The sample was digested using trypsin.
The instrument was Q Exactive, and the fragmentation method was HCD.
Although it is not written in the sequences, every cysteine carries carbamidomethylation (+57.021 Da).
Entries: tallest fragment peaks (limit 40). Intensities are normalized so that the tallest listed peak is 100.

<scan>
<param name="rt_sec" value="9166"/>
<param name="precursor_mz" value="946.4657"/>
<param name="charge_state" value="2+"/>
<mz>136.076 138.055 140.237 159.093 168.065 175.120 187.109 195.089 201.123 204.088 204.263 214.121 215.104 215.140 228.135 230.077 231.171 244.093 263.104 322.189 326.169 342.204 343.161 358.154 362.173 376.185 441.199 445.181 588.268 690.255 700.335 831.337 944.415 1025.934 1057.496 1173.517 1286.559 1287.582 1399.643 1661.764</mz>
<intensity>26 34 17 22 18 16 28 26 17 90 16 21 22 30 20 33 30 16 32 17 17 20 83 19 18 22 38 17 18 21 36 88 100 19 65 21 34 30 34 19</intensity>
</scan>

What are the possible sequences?
GHYSEGAELIDNIFDVL
ID confidence: secure, 99%

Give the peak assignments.
944.415	b9
831.337	b8
343.161	int. IDN
1057.496	b10
700.335	b13^2
1286.559	b12
1399.643	b13
231.171	y2
195.089	b2
136.076	Y immonium
376.185	int. IFD
342.204	int. LID
1661.764	b15
358.154	b3
362.173	int. FDV
445.181	b4

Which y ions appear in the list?
y2.

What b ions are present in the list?
b2, b3, b4, b8, b9, b10, b12, b13 and b15.

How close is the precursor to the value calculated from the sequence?
m/z calculated: 946.4573. Resulting error: +8.9 ppm.